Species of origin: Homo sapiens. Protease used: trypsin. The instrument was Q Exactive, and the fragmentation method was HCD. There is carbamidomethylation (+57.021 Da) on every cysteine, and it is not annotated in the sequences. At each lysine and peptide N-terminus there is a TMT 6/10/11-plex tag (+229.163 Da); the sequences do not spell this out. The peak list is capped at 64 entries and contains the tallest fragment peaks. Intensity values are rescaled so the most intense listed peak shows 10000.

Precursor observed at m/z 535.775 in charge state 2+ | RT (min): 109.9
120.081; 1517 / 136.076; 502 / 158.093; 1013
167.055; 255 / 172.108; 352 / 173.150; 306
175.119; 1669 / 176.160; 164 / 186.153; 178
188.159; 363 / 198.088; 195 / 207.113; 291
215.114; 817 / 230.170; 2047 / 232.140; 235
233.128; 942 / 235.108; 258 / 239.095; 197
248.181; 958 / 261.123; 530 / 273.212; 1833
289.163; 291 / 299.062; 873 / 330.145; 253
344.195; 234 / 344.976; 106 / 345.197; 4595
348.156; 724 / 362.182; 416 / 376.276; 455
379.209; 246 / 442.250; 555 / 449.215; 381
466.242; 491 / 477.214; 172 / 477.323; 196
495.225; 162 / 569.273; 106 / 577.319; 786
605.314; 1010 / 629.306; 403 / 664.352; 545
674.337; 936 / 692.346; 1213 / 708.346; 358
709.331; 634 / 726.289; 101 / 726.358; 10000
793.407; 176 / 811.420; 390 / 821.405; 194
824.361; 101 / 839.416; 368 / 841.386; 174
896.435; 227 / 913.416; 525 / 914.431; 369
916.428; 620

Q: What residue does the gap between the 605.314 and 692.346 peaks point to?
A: Here the gap is 87.032, a match for serine (S) with its residue mass of 87.032.

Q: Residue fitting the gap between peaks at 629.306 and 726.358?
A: Difference 97.052, in line with proline (P) (residue mass 97.053).

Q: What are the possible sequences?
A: DPYSFGR
Confidence in the match: confident, 99%

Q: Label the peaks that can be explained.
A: 175.12 = y1; 232.14 = y2; 379.21 = y3; 466.24 = y4; 629.31 = y5; 726.36 = y6; 345.20 = b1; 442.25 = b2; 605.31 = b3; 692.35 = b4; 839.42 = b5; 896.44 = b6; 158.09 = y1-NH3; 215.11 = y2-NH3; 362.18 = y3-NH3; 449.22 = y4-NH3; 708.35 = y6-H2O; 709.33 = y6-NH3; 674.34 = b4-H2O; 821.41 = b5-H2O; 577.32 = a3; 664.35 = a4; 811.42 = a5; 207.11 = internal SF-CO; 233.13 = internal PY-CO; 235.11 = internal SF; 261.12 = internal PY; 330.15 = internal PYS-H2O; 348.16 = internal PYS; 495.23 = internal PYSF; 120.08 = F immonium; 136.08 = Y immonium; 230.17 = cleaved tag

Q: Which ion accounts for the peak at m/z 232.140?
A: The ion y2 accounts for m/z 232.140: the last 2 residues (GR), charge 1+.